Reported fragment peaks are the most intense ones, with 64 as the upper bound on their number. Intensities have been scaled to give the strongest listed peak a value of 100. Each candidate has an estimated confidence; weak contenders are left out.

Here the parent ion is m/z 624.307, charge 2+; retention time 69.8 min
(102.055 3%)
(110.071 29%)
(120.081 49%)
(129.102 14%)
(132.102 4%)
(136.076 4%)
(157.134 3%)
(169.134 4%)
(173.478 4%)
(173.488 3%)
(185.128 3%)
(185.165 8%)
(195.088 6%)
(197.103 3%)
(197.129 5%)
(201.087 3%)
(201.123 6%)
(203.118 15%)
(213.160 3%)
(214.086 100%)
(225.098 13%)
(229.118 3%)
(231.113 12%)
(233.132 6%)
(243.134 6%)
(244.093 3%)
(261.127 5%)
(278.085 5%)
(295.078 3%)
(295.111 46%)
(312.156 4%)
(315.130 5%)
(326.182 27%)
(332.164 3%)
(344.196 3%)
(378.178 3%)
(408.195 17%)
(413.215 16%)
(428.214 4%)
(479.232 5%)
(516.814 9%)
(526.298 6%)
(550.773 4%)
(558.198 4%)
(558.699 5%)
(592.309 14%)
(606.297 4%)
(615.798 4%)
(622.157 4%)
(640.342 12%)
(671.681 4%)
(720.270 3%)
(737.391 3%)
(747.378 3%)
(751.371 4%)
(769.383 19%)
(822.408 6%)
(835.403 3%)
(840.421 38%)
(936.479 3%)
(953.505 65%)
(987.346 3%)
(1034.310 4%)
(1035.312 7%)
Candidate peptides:
#1 FM(+15.99)LAENISHGL 0.99
Monoisotopic mass: 1246.6016 Da | Bonds covered: 9 of 10 | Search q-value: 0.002 | From protein: AMP deaminase 2 (AMPD2, Q01433) | Location: 647-657 | Organism: Homo sapiens
Ions assigned: 953.505 is y9 | 120.081 is immonium F | 295.111 is b2 | 840.421 is y8 | 110.071 is immonium H | 326.182 is y3 | 769.383 is y7 | 408.195 is b3 | 413.215 is y4 | 592.309 is parent-CH4SO++ | 225.098 is int SH | 640.342 is y6 | 231.113 is b2-CH4SO | 201.123 is int IS | 233.132 is int M(+15.99)L-CO | 822.408 is y8-H2O | 526.298 is y5 | 195.088 is int HG | 479.232 is b4 | 315.130 is int AEN | 261.127 is int M(+15.99)L | 751.371 is y7-H2O | 428.214 is int LAEN | 550.773 is y10++ | 615.798 is parent-NH3++ | 132.102 is y1 | 835.403 is b7 | 344.196 is b3-CH4SO | 185.128 is int LA | 157.134 is int LA-CO | 102.055 is immonium E | 936.479 is y9-NH3 | 244.093 is int EN | 197.103 is int SH-CO | 201.087 is int AE | 332.164 is int M(+15.99)LA

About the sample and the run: The sample was sourced from Homo sapiens. Conditions of this sample: run type: fraction series; strain: SK-N-MC expressing HLA-A*02:01; material: cells; health: Ewing sarcoma; treatment: interferon gamma; dose: 100 IU/mL; time: 24 h; extract: HLA class I peptides (bb7.2 immunoprecipitation); fraction: 7. Keep in mind that nobody digested this sample with a protease before measuring it. Note that the data were acquired on Orbitrap Fusion with HCD fragmentation.